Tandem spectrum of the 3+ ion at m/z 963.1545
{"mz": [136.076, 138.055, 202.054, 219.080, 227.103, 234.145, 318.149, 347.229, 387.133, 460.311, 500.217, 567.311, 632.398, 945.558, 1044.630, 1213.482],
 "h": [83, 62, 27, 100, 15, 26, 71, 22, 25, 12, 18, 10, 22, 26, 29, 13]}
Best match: AM(ox)VISPEC(cam)LSYYGNEIVAEITALLSK (0.90)
Monoisotopic mass: 2886.4395 Da | Error: +0.8 ppm | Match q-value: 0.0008 | Protein's organism: Rattus norvegicus | Observed mass: 2886.442 Da | Order not fixed by the main ion series: A1-M2, I4-I16, A18-I20, T21-A22, S25-K26
Labelled peaks:
136.076,imm. Y
219.080,b2
227.103,int PE
234.145,y2
318.149,b3
347.229,y3
387.133,int PEC(cam)
460.311,y4
500.217,int PEC(cam)L
632.398,y6
945.558,y9
1044.630,y10

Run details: The analysed material came from Rattus norvegicus. Experimental condition: method: nanoLC-MS/MS, data-dependent acquisition, label-free. Enzyme: trypsin.